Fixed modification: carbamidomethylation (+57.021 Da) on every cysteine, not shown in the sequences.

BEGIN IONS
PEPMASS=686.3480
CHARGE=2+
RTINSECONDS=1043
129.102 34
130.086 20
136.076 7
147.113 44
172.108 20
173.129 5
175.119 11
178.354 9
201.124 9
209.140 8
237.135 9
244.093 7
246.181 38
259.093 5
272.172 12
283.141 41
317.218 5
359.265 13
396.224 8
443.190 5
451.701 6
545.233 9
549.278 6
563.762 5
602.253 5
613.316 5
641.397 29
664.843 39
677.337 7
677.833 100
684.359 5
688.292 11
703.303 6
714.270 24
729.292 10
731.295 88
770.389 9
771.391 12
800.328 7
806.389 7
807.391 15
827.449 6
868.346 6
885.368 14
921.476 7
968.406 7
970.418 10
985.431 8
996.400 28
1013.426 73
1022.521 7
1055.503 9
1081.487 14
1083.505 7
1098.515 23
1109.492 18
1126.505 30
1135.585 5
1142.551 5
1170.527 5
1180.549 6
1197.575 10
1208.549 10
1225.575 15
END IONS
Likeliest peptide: [+43.0058]-SREEGEPGQIVK
Est. probability: 60%
Runners-up: none of these (40%)
Observed mass: 1370.681 Da
Ions assigned: 129.102 (y_1-H2O) | 130.086 (y_1-NH3) | 147.113 (y_1) | 246.181 (y_2) | 259.093 (internal EE) | 283.141 (internal PGQ) | 359.265 (y_3) | 396.224 (internal PGQI) | 443.190 (b_8^2) | 545.233 (b_4) | 563.762 (b_10^2) | 602.253 (b_5) | 641.397 (y_6) | 677.337 (p-H2O^2) | 677.833 (p-NH3^2) | 703.303 (a_6) | 714.270 (b_6-NH3) | 731.295 (b_6) | 868.346 (b_8-NH3) | 885.368 (b_8) | 985.431 (a_9) | 996.400 (b_9-NH3) | 1013.426 (b_9) | 1098.515 (a_10) | 1109.492 (b_10-NH3) | 1126.505 (b_10) | 1208.549 (b_11-NH3) | 1225.575 (b_11)

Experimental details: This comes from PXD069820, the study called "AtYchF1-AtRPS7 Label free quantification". The sample under study is from Arabidopsis thaliana. Cleaved with trypsin. Measured on Orbitrap Fusion Lumos (HCD).